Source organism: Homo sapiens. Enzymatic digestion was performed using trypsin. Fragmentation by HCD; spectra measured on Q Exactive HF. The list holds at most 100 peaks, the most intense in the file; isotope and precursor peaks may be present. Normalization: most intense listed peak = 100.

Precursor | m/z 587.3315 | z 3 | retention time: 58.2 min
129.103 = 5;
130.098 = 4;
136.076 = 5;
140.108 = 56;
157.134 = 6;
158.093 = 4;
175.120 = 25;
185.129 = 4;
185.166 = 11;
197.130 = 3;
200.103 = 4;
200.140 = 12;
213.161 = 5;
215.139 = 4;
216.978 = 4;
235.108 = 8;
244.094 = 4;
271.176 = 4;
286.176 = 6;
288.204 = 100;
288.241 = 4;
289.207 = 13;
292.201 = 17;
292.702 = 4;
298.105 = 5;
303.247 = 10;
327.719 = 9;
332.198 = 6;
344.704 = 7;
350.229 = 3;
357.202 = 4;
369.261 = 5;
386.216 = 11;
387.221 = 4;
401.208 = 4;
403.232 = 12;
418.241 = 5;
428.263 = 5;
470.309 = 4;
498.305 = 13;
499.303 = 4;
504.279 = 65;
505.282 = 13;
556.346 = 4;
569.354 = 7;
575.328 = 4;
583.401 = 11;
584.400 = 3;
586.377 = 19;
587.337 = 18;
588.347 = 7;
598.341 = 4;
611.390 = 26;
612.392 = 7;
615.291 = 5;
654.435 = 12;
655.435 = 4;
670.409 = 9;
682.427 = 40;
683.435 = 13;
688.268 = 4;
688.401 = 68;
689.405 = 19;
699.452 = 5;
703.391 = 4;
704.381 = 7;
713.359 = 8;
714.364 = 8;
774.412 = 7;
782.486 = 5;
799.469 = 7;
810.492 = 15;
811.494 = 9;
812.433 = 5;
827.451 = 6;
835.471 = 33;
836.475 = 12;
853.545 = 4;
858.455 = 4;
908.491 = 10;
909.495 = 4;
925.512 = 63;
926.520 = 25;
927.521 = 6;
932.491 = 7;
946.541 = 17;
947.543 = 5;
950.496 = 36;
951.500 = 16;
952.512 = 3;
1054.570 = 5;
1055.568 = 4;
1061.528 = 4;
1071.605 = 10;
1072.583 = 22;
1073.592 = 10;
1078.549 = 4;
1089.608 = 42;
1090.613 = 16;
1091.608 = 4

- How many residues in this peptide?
  14 residues in total.

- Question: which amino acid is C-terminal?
  Arginine (R).

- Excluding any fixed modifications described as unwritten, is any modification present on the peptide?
  Yes, report propionylation on K10.

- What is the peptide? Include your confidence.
  #1 LVREIAQDFK[Propionyl]TDLR, 0.90

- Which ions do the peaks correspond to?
  y1 at 175.120; y2 at 288.204; y3 at 403.232; y4 at 504.279; y5 at 688.401; y5^2 at 344.704; y6 at 835.471; y6^2 at 418.241; y7 at 950.496; y8 at 1078.549; y12^2 at 774.412; b2 at 213.161; b3 at 369.261; b4 at 498.305; b5 at 611.390; b6 at 682.427; b7 at 810.492; b8 at 925.512; b9 at 1072.583; y1-17 at 158.093; y2-17 at 271.176; y7-18 at 932.491; y8-17 at 1061.528; b8-17 at 908.491; b9-18 at 1054.570; a2 at 185.166; a4 at 470.309; a6 at 654.435; a7 at 782.486; int. IA-28 at 157.134; int. IA at 185.129; int. AQ at 200.103; int. QD at 244.094; int. K[Propionyl]T at 286.176; int. FK[Propionyl] at 332.198; y2+i at 289.207; y4+i at 505.282; b5+i at 612.392; a6+i at 655.435; b6+i at 683.435; y5+i at 689.405; b7+i at 811.494; y6+i at 836.475; b8-17+i at 909.495; b8+i at 926.520; b8+2i at 927.521; y7+i at 951.500; y7+2i at 952.512; b9-18+i at 1055.568; b9+i at 1073.592

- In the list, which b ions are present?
  b2, b3, b4, b5, b6, b7, b8 and b9.

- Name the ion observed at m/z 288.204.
  The peak at m/z 288.204 is assigned to y2, which represents the last 2 residues (LR), charge 1+.

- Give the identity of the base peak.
  The ion y2 gives the peak at m/z 288.204; it corresponds to the last 2 residues (LR), charge 1+.